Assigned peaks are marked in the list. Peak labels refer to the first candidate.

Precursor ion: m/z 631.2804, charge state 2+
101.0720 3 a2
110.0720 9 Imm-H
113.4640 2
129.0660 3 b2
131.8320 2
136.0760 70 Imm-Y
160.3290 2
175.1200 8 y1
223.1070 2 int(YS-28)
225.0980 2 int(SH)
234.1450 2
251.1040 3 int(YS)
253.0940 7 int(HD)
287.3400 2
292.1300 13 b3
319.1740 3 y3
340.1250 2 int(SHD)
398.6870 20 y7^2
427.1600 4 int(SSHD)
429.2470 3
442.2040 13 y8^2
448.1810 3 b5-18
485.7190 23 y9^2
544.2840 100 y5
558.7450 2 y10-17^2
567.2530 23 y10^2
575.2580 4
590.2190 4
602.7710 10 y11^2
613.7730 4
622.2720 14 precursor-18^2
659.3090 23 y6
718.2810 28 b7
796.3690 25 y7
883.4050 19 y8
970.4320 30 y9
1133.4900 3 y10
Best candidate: GAYSSHDPQGSR
How sure: 0.99
Mods: none
Calculated monoisotopic mass: 1260.5483 Da
Explained intensity: 95%
Bonds covered: 9 of 11
Taxon: Mus musculus
Order taken from the database: P8-Q9, G10-S11

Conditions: Biological source: Mus musculus. Digestion of the proteins employed trypsin. Instrument: Q Exactive.